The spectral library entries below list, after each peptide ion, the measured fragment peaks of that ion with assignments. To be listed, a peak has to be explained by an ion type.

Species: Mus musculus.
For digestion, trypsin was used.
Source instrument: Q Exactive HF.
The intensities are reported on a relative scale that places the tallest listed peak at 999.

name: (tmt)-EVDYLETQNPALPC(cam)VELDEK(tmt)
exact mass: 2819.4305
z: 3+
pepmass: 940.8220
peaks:
230.171[999] intact tag
736.373[947] b4
573.309[859] b3
978.500[734] b6
849.458[688] b5
505.319[656] y2
376.276[637] y1
1218.627[591] y8
620.348[409] y3
169.097[340] int. PA
258.091[334] int. PC(cam)
733.431[266] y4
862.470[260] y5
136.076[195] Imm-Y
212.104[187] int. NP
359.213[183] b1
141.102[183] int. PA-CO
230.114[175] int. TQ
1321.650[172] b9
1079.551[163] b7
230.096[155] int. PC(cam)-CO
1061.537[144] b7-H2O
961.543[144] y6
458.282[143] b2
486.202[136] int. PC(cam)VE
102.056[127] Imm-E
357.158[119] int. PC(cam)V
1207.608[119] b8
$$$$
Confidence in the match: 0.99